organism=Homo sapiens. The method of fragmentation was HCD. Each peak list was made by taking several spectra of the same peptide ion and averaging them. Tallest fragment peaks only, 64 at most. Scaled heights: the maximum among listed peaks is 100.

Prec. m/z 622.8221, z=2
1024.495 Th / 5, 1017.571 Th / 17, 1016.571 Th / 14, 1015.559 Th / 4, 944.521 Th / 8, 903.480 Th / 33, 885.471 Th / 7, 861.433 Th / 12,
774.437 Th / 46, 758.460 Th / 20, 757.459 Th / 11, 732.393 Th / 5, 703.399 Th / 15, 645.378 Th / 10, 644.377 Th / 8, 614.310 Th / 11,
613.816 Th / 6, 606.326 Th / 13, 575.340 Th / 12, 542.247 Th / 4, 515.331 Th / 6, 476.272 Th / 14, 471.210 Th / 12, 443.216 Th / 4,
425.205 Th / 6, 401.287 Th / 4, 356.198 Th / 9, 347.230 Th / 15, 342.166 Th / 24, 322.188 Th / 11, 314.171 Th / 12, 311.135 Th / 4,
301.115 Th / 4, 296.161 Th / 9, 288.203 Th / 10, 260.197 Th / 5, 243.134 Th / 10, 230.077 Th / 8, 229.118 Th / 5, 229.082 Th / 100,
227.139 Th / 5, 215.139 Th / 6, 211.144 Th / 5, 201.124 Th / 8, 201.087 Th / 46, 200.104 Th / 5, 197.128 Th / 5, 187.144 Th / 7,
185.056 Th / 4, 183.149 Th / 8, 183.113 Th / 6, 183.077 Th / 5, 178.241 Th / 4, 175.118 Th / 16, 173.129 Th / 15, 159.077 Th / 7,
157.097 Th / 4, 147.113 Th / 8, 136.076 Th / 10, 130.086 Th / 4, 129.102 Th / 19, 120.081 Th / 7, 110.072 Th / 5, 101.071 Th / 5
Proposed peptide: (+42.01)-ADLEAQVESLK
Posterior probability: 99%
Mods: acetylation on the N-terminus; Monoisotopic mass: 1243.6296 Da; Bonds covered: 9 of 10
Identified fragments: immonium Q 101.071; y1-H2O 129.102; y1-NH3 130.086; y1 147.113; int SL-CO 173.129; int SL-H2O 183.113; int AQ 200.104; a2 201.087; int SL 201.124; int LE-CO 215.139; b2 229.082; int DL 229.118; int LE 243.134; y2 260.197; a3 314.171; b3 342.166; y3 347.230; a4 443.216; b4 471.210; y4 476.272; b5 542.247; y5 575.340; prec-H2O^2+ 613.816; prec-NH3^2+ 614.310; y6 703.399; y7 774.437; y8-H2O 885.471; y8 903.480; y9 1016.571; y9 13C 1017.571